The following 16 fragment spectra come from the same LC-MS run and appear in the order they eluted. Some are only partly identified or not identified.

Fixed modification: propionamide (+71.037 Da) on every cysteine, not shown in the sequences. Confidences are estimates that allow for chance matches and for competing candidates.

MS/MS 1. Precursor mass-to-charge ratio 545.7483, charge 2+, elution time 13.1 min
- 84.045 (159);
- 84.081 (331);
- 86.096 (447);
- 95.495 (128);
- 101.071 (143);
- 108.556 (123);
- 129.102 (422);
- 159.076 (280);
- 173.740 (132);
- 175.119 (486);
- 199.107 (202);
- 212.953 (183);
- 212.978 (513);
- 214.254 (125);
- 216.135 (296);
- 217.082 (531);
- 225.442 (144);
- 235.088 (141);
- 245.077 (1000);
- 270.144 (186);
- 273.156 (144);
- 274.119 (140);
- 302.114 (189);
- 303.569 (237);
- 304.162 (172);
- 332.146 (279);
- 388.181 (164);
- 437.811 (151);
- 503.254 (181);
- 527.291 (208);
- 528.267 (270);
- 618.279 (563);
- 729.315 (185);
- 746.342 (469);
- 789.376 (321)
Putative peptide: DEVQDAQER picked at isotope +1 - firm
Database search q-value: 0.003; Organism: Bos taurus; Order taken from the database: D1-E2, A6-Q7
Peak identities:
ion	m/z
b2	245.077
y5	618.279
a2	217.082
y1	175.119
y6	746.342
y6-NH3	729.315
y4	503.254
y2	304.162
immonium E-H2O	84.045
immonium Q	101.071

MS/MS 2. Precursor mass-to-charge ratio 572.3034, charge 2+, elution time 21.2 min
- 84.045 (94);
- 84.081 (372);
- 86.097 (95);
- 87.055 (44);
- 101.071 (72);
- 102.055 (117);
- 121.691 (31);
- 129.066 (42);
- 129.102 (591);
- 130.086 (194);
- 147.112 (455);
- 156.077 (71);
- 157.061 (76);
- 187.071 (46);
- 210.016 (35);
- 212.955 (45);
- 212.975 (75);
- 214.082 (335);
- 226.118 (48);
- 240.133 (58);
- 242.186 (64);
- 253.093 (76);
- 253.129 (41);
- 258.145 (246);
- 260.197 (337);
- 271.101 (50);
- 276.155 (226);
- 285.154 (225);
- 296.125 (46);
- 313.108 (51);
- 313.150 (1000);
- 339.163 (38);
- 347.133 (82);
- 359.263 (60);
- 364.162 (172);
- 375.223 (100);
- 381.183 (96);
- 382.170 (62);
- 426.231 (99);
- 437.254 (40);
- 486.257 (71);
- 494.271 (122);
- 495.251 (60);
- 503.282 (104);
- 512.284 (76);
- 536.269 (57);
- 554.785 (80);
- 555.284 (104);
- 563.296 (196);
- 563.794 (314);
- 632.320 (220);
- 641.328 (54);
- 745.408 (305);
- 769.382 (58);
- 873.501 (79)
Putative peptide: (fo)-QNKLEQVEK - good
Error: -0.8 ppm; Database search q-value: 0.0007; Order taken from the database: none
Peak identities:
ion	m/z
y1-H2O	129.102
y1	147.112
immonium K-NH3	84.081
precursor-NH3^2	563.794
y6	745.408
y2-H2O	258.145
y2	276.155
y5	632.320
precursor-H2O^2	563.296
y1-NH3	130.086
y8^2	494.271
immonium E	102.055
y4	503.282
y3	375.223
b3-H2O	381.183
immonium L/I	86.097
immonium E-H2O	84.045
y7	873.501
b4	512.284
b2-H2O	253.093
b1	157.061
immonium Q	101.071
y4-NH3	486.257
internal KL	242.186
b3-NH3	382.170
b4-NH3	495.251
b6	769.382
b5	641.328
b2	271.101
immonium N	87.055
a1	129.066
y7^2	437.254

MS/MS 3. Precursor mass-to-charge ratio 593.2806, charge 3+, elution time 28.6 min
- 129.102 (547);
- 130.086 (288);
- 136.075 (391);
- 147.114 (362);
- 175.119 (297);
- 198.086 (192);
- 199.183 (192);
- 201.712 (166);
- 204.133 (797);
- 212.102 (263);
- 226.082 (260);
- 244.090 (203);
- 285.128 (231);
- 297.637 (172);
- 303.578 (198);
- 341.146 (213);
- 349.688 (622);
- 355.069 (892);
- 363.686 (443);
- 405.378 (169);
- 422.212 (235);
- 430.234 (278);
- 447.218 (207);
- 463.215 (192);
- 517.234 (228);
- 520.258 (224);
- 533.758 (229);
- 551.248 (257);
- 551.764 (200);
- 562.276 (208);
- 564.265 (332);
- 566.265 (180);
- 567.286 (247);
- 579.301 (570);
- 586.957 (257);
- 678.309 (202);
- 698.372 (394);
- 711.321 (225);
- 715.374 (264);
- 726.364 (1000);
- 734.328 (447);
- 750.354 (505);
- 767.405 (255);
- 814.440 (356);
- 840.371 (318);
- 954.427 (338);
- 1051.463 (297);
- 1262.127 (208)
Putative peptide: VGREHFPNEFTSGDGK picked at isotope +1 - firm
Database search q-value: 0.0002; Organism: Bos taurus; Order taken from the database: V1-H5, S12-D14
Peak identities:
ion	m/z
b6	726.364
y2	204.133
b5	579.301
a2	129.102
b6^2	363.686
a6	698.372
y1	147.114
y9	954.427
y6	564.265
y8	840.371
y10	1051.463
y1-NH3	130.086
internal PN	212.102
internal NE-H2O	226.082
b9^2	533.758
y10-H2O^2	517.234
y7	711.321
internal PNE	341.146
b5-NH3	562.276
internal NE	244.090
y5	463.215

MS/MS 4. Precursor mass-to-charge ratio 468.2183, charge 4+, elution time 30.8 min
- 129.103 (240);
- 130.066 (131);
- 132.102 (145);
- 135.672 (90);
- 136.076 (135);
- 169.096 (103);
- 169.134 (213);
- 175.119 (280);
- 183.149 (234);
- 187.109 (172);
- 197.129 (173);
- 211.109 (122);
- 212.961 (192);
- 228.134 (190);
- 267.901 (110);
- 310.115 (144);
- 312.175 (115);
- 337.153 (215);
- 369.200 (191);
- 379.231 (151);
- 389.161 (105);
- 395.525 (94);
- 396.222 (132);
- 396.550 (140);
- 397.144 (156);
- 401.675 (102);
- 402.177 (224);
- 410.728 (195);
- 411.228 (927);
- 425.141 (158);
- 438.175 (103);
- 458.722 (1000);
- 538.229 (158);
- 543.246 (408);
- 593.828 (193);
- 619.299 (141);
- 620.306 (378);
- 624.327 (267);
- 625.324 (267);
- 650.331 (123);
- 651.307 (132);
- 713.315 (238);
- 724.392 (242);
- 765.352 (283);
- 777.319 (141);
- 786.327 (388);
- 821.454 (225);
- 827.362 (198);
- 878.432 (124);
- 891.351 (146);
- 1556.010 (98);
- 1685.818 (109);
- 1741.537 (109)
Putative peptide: VDDGHIININSM(ox)CGHR picked at isotope +2 - fair; else VDDGHIIN(deam)INSM(ox)CGHR picked at isotope +1 - speculative
Deamidation and a 13C precursor both add about 1 Da.
Organism: Bos taurus
Peak identities, assuming the first:
ion	m/z
y4	543.246
y1	175.119
y6-CH4SO	713.315
y7-CH4SO	827.362
y3	369.200
a2	187.109
y7	891.351
y6	777.319
y2	312.175
y6^2	389.161

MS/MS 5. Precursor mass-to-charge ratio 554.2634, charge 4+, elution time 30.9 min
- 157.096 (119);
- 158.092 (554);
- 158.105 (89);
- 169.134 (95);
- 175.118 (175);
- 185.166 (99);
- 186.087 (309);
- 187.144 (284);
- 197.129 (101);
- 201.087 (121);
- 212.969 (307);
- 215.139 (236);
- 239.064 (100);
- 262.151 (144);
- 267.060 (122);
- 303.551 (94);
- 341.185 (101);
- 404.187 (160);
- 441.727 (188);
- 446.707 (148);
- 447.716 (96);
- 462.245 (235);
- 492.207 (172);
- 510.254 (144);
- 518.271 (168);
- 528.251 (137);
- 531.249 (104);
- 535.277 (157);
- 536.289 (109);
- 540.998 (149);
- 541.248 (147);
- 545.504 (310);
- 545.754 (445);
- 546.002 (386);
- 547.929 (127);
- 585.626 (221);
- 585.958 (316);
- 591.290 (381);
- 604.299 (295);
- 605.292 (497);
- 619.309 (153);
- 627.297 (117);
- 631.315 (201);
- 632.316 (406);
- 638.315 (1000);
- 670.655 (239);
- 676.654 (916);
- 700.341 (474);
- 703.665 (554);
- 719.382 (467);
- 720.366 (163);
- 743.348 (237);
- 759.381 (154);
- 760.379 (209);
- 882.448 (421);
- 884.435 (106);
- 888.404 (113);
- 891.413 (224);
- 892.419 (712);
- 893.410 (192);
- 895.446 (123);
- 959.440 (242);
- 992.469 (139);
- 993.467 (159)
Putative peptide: NADGTIRYDSTHYKETWR picked at isotope +1 - good
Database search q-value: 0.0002; Organism: Bos taurus; Order taken from the database: Y8-D9, S10-T11, T16-W17
Peak identities:
ion	m/z
y15^3	638.315
y16^3	676.654
a2	158.092
y17^3	700.341
y5	719.382
y6	882.448
y4	591.290
y13^3 iso1	585.958
b2	186.087
y9^2	604.299
y11^2	743.348
y3	462.245
y13^3	585.626
y6^2	441.727
y1	175.118
y14^3	619.309
y7^2	510.254
y12^3	547.929

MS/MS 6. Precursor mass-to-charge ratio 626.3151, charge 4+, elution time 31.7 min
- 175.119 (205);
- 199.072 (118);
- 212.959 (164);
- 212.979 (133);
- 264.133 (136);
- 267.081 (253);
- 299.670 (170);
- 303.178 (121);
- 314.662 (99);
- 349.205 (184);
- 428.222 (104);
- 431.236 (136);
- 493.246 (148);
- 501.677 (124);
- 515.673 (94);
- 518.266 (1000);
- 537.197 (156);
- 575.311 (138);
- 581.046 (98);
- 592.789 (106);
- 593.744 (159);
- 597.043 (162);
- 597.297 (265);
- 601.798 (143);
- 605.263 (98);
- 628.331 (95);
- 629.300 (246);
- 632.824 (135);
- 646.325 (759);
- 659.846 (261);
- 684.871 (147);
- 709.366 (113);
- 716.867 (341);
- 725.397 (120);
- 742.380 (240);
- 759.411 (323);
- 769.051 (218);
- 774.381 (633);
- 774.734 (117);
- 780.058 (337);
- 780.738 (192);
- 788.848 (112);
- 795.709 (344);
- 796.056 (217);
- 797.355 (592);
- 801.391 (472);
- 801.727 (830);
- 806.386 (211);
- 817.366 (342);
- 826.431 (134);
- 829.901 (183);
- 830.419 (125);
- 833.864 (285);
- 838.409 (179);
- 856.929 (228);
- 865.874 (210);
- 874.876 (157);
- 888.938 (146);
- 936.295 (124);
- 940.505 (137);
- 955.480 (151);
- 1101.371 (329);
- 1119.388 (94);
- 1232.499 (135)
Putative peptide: VPGRDTVTQDNGIRPSSLDQM(ox)AK picked at isotope +1 - good
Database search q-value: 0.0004; Organism: Bos taurus; Order taken from the database: G3-V7, G12-D19, Q20-K23
Peak identities:
ion	m/z
y22^3 iso1	801.727
y14^2	774.381
y22^3	801.391
y13^2	716.867
y12^2	659.846
y14-CH4SO^2	742.380
y16-CH4SO^2	856.929
y21^3	769.051
y15-NH3^2	829.901
y15^2	838.409
y4	493.246
y13-CH4SO^2	684.871
y16^2	888.938
b7	725.397

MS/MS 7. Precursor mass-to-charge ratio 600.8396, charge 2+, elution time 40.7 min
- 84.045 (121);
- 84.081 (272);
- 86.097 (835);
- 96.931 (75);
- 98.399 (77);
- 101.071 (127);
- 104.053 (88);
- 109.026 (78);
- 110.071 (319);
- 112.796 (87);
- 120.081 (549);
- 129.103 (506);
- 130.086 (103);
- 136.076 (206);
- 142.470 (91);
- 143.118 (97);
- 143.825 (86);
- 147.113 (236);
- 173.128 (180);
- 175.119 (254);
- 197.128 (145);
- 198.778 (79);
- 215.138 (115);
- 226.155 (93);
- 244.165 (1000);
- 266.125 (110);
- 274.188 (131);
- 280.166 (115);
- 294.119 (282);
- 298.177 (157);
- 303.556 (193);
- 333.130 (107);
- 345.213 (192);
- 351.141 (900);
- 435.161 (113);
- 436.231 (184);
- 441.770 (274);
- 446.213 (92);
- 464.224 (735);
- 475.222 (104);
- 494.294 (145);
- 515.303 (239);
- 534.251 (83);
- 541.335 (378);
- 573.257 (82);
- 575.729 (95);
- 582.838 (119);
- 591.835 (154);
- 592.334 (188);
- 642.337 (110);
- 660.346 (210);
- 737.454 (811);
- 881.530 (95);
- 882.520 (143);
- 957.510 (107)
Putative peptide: (fo)-QHGIPVPVTPK - good
Error: -1.3 ppm; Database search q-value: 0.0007; Organism: Bos taurus; Order taken from the database: Q1-H2, P5-V6, P7-V8
Peak identities:
ion	m/z
y2	244.165
b3	351.141
immonium L/I	86.097
y7	737.454
b4	464.224
y1-H2O	129.103
y5	541.335
immonium H	110.071
b2	294.119
immonium K-NH3	84.081
y1	147.113
b6	660.346
y3	345.213
precursor-H2O^2 iso1	592.334
a4	436.231
internal PVT	298.177
precursor-H2O^2	591.835
internal PV	197.128
internal PVPVT	494.294
immonium Q	101.071
immonium Q-NH3	84.045
internal PVT-H2O	280.166
a2	266.125
b6-H2O	642.337
b3-H2O	333.130
b9	957.510
y1-NH3	130.086
y2-H2O	226.155
b4-H2O	446.213

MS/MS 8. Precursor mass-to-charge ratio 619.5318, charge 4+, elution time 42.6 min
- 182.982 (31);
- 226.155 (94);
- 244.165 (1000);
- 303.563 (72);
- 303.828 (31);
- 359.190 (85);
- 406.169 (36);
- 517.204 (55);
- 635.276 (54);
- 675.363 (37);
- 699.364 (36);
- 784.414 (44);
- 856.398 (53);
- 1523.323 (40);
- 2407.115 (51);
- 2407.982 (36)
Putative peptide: DPHWWRTYREHFGEESDPK picked at isotope +3 - tentative
Peak identities:
ion	m/z
y2	244.165
y2-H2O	226.155
y3	359.190
b12^2	856.398

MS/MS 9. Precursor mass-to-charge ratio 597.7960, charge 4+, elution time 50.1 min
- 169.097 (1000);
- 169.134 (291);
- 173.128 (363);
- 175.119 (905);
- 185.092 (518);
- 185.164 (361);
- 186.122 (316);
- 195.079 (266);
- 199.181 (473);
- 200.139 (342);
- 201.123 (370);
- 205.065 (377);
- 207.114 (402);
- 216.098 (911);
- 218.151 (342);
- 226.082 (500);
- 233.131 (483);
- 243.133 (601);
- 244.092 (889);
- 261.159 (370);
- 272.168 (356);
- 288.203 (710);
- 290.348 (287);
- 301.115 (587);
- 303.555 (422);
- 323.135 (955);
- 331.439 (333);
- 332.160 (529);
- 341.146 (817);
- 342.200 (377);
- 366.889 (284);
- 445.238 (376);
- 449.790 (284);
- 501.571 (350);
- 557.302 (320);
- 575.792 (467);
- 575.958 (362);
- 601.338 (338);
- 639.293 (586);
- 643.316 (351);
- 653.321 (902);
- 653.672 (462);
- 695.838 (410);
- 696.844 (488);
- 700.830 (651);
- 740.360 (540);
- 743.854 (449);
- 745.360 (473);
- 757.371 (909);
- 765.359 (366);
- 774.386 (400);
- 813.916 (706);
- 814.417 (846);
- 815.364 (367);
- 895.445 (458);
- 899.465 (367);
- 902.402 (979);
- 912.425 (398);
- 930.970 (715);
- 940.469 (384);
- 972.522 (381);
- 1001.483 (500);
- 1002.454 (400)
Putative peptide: ETQAPAYLIDLM(ox)HDKNNEIR picked at isotope +1 - good
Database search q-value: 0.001; Organism: Bos taurus; Order taken from the database: E1-A4, L11-E18
Peak identities:
ion	m/z
y12^2	757.371
y1	175.119
y16^3	653.321
y13^2 iso1	814.417
b3-H2O	341.146
y15^2	930.970
y2	288.203
y13^2	813.916
y11^2	700.830
internal PAY	332.160
y14^2	895.445
internal LID	342.200
y10^2	643.316

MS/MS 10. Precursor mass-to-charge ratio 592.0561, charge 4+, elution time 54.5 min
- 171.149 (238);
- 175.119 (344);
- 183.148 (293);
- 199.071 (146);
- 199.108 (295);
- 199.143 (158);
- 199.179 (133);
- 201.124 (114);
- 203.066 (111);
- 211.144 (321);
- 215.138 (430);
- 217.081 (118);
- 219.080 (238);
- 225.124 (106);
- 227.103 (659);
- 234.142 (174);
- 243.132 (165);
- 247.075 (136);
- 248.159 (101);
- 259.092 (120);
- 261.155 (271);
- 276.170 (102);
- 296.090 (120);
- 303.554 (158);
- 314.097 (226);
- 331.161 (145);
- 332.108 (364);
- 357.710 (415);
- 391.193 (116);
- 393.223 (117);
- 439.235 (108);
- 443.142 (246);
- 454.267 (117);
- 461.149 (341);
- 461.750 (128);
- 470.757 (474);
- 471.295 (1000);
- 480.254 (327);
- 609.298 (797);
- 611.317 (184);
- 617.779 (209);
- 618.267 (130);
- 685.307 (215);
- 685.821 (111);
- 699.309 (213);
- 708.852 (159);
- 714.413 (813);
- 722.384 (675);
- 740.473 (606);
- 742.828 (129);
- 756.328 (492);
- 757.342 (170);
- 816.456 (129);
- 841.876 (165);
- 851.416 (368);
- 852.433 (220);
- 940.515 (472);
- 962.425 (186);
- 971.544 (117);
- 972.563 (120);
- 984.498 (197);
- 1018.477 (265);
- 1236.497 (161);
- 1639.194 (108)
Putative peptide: FKYDVAGHSGDGYNIGLVPINK picked at isotope +1 - good
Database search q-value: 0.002; Organism: Bos taurus; Order taken from the database: F1-K2, D4-G7, H8-G12, G16-V18, P19-I20, N21-K22
Peak identities:
ion	m/z
y4	471.295
y7	740.473
b14^2	756.328
y2	261.155
b13^2	699.309
b12^2	617.779
y4-NH3	454.267
b7^2	391.193
b3	439.235
b2	276.170

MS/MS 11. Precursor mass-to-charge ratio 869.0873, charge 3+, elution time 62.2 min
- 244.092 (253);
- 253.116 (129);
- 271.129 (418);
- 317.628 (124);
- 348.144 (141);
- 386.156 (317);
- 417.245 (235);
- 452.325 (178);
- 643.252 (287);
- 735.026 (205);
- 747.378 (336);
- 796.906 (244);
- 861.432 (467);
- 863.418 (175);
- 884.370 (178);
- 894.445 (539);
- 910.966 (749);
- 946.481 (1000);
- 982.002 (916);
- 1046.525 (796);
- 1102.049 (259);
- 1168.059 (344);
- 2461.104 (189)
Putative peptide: (fo)-EIDQEAAVEVSQLRDPQHDLER - good
Error: -0.6 ppm; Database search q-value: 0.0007; Organism: Bos taurus; Order taken from the database: E1-I2, S11-D15, P16-D19, L20-R22
Peak identities:
ion	m/z
y16^2	946.481
y17^2	982.002
y18^2	1046.525
y15^2	910.966
y7	894.445
y14^2	861.432
b2	271.129
y20^2	1168.059
y12^2	747.378
b3	386.156
b5	643.252
y19-NH3^2	1102.049
internal DQ	244.092
y13^2	796.906
y3	417.245
precursor-NH3^3	863.418
b2-H2O	253.116

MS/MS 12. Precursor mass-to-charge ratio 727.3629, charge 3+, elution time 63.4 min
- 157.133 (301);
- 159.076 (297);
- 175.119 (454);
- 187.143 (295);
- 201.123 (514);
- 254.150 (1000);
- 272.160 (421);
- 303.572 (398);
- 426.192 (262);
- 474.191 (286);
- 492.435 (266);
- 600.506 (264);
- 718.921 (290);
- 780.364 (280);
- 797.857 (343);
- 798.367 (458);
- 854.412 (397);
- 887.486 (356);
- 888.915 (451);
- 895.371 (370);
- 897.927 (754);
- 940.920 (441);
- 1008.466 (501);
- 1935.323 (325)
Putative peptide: GTLLSLSEQELLDCDKTDK picked at isotope +1 - good
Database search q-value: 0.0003; Organism: Bos taurus; Order taken from the database: G1-T2, S7-L11, C14-K19
Peak identities:
ion	m/z
b3-H2O	254.150
y15^2	897.927
internal LS	201.123
y8	1008.466
y15-H2O^2	888.915
b3	272.160
y14^2	854.412
y7	895.371
y13^2	797.857
b2	159.076
y6	780.364

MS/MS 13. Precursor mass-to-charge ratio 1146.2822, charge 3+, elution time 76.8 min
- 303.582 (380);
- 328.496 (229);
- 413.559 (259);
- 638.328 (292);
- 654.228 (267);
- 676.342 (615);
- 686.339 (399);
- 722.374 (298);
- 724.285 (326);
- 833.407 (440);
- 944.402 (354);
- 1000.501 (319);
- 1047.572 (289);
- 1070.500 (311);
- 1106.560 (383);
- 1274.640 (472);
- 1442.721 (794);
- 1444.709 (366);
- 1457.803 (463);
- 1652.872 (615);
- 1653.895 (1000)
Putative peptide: GPPTASPAISPATPVLPGATPLPAPAPYAVPEFQR picked at isotope +1 - tentative
Peak identities:
ion	m/z
y13	1442.721
y5	676.342
y15	1652.872
y11	1274.640
b16	1457.803
y9	1106.560

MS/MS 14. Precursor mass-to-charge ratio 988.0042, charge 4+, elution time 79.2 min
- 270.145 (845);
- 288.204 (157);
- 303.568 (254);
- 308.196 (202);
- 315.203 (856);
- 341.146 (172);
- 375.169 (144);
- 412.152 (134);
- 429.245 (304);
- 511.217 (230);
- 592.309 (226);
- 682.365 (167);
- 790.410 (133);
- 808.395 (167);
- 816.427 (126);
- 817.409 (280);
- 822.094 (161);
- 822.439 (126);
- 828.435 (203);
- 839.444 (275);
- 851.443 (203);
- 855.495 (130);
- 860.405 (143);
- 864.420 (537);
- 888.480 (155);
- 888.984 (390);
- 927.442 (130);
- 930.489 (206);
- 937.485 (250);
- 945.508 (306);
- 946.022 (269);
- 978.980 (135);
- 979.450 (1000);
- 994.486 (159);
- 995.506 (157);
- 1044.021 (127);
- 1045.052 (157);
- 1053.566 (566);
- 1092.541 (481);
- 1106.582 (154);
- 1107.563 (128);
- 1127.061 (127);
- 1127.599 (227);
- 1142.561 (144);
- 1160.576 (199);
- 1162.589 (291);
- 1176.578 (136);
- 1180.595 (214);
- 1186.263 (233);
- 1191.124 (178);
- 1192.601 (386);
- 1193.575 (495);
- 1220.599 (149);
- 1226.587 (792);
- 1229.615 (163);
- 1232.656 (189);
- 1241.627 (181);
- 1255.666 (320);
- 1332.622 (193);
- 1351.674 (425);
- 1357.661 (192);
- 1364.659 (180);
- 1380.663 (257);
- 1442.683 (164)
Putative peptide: SCLPPLPTSVQNLAHPPEVVLTDFQTLDGSQYNPAK picked at isotope +1 - good
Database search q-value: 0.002; Organism: Bos taurus; Order taken from the database: S1-L3, P4-L6, P7-Q25, G29-Q31, P34-K36
Peak identities:
ion	m/z
y9	979.450
y3	315.203
y8	864.420
y11	1193.575
y10	1092.541
y4	429.245
y5	592.309
internal LPP	308.196
b6	682.365
b3	375.169

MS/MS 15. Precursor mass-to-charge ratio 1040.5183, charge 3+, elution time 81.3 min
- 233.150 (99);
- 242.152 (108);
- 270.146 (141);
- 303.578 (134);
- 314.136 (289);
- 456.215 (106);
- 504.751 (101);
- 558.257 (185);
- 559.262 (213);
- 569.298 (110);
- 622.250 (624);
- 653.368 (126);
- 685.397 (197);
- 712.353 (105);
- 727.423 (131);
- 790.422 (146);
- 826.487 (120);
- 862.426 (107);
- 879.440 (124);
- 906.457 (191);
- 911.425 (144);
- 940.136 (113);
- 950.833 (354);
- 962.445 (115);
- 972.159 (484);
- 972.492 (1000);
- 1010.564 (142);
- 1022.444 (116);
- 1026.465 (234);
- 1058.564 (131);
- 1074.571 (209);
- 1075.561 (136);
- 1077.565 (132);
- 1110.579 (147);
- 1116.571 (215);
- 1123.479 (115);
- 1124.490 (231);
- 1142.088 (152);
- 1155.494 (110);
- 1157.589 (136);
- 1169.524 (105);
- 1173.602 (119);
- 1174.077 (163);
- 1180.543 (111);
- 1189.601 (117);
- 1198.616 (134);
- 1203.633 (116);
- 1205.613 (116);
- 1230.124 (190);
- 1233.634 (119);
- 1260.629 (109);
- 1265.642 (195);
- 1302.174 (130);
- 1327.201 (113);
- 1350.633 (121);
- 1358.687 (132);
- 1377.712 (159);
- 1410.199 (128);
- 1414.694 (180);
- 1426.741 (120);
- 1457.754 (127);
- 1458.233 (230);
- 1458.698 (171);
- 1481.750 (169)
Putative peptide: GFPTDAALDDIKEWLEDKGQVLNIQM(ox)R picked at isotope +1 - good
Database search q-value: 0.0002; Organism: Bos taurus; Order taken from the database: G1-F2, P3-T4, D5-A6, I11-K18, G19-V21, L22-R27
Peak identities:
ion	m/z
y25^3 iso1	972.492
y25^3	972.159
y9	1074.571
y21^2	1265.642
y20^2	1230.124
y6	790.422
y23^2	1358.687
y17^2	1058.564
y25^2	1457.754
y19^2	1173.602

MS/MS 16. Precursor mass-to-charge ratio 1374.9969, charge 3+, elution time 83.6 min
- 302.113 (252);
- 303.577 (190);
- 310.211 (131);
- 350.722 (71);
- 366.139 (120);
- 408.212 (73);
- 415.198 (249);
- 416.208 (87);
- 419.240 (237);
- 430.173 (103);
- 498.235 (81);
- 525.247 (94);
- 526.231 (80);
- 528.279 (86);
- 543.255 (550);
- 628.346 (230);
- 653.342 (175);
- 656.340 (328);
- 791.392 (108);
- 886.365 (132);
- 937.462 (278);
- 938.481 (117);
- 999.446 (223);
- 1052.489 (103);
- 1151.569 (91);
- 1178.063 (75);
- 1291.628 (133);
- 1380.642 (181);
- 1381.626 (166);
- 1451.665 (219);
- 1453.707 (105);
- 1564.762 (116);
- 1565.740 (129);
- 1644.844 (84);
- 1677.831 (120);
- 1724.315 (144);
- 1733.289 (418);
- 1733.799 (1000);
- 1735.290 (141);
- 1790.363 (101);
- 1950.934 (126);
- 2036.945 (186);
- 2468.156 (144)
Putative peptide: LQWDIPEECQEVIETSLSSAN(deam)LLANDVDFHSFPFR picked at isotope +1 - fair; else LQWDIPEECQEVIETSLSSANLLANDVDFHSFPFR picked at isotope +2 - speculative
Deamidation and a 13C precursor both add about 1 Da.
Organism: Bos taurus
Peak identities, assuming the first:
ion	m/z
y30^2	1733.799
b4	543.255
b5	656.340
y7	937.462
internal WD	302.113
internal WDI	415.198
y3	419.240
a5	628.346
y12	1451.665
y11	1380.642
y5	653.342
y22	2468.156
b30^2	1735.290
y17	1950.934
y14	1677.831
y13	1564.762
internal QWD	430.173
y8	1052.489
y31^2	1790.363
b4-H2O	525.247
y9	1151.569
b4-NH3	526.231

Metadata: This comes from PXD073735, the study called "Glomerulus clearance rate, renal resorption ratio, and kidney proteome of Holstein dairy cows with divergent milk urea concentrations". The origin of the sample is Bos taurus. The proteins had been digested by trypsin. Acquired on Q Exactive HF.